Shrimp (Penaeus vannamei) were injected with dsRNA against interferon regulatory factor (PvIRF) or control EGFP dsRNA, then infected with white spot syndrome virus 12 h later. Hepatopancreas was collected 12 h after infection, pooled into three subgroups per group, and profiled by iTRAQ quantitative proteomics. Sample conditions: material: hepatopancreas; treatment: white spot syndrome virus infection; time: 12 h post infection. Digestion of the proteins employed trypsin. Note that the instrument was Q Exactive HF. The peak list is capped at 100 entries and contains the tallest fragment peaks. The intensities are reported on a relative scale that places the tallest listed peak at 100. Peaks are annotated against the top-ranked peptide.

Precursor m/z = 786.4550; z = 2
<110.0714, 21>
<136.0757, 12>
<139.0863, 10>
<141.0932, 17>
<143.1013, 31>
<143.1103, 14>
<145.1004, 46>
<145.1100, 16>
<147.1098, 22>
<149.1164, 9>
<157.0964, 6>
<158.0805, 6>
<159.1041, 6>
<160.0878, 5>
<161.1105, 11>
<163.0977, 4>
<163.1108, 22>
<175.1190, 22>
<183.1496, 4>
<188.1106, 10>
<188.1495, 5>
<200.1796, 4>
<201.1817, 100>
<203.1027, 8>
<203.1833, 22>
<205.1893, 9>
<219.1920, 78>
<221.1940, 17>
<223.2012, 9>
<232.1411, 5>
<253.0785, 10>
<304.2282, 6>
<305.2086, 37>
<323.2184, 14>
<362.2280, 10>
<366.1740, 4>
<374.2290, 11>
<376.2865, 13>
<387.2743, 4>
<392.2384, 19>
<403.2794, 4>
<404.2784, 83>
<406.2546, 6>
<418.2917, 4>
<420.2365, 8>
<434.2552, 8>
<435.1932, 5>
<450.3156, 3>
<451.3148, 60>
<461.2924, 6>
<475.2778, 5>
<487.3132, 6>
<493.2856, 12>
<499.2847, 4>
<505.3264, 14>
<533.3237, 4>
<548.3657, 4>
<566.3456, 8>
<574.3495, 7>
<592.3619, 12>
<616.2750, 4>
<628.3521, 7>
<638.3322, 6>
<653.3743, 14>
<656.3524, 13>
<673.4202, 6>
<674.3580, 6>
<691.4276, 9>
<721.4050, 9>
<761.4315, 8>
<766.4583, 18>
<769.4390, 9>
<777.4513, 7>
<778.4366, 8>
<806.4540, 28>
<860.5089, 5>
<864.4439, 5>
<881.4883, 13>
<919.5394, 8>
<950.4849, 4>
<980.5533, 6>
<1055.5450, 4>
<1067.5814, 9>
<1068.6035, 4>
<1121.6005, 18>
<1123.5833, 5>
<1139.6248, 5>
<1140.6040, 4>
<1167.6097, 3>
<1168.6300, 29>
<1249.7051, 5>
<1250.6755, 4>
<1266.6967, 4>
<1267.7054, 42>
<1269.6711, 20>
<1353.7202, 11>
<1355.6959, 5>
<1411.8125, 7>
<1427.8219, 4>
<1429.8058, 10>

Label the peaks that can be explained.
a1 376.2865; b1 404.2784; y1 451.3148; b2-H2O 487.3132; b2 505.3264; y2 566.3456; b3-H2O 574.3495; b3 592.3619; y3 653.3743; b4-H2O 673.4202; b4 691.4276; y4 766.4583; precursor-H2O²⁺ 777.4513; b5 806.4540; y5 881.4883; b6 919.5394; y6 980.5533; y7 1067.5814; b8 1121.6005; y8 1168.6300

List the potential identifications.
[iTRAQ8plex]-VTSVDLSDK[iTRAQ8plex]
Estimated confidence: 0.99

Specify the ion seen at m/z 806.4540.
m/z 806.4540 = b5; the first 5 residues (VTSVD), charge 1+.

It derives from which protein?
Glycine N-methyltransferase (C7M84_018174, A0A423SIC8), residues 83 to 91.

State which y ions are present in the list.
y1, y2, y3, y4, y5, y6, y7 and y8.